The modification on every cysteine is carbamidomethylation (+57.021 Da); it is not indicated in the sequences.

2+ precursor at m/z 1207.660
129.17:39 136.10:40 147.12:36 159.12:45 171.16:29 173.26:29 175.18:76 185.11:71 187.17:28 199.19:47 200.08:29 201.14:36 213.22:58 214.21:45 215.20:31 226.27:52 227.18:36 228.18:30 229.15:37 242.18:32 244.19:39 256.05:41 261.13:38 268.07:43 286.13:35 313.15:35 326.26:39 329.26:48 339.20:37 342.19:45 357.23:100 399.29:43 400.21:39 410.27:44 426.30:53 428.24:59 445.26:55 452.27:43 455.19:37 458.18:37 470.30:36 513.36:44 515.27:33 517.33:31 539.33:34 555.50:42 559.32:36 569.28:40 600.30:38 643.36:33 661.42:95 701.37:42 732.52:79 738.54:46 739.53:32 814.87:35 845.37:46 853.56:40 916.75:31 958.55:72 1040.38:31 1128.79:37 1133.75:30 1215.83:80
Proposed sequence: LTAALASQISDGASAVLLASEQAVK
Match probability: 0.99
Also possible: none close
Modifications: none | Elemental formula: C104H180N28O37 | Intensity explained: 29% | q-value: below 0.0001 | From protein: Acetyl-CoA acetyltransferase (MSMEG_6008, A0R4Z5) | Location: 231-255 | Taxon: Mycolicibacterium smegmatis | Residues whose order the peaks leave open: L1-A3, A6-A13, A15-V16, S20-E21, Q22-V24
Annotation: 357.23 is b4; 661.42 is y6; 1215.83 is y12; 732.52 is y7; 958.55 is y9; 445.26 is y4; 845.37 is y8; 452.27 is b5-H2O; 129.17 is y1-H2O; 339.20 is b4-H2O; 1128.79 is y11; 147.12 is y1; 470.30 is b5; 286.13 is b3; 187.17 is a2

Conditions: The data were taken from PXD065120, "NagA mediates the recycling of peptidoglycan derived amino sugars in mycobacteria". Taxon: Mycolicibacterium smegmatis. Sample details: material: whole cells; medium: Middlebrook 7H9; time: mid-exponential phase (OD600 0.8); genotype: nagA deletion mutant. Enzymatic digestion was performed using trypsin. Spectra were acquired on Orbitrap Fusion. The fragment scans are low resolution (about ±0.5 m/z).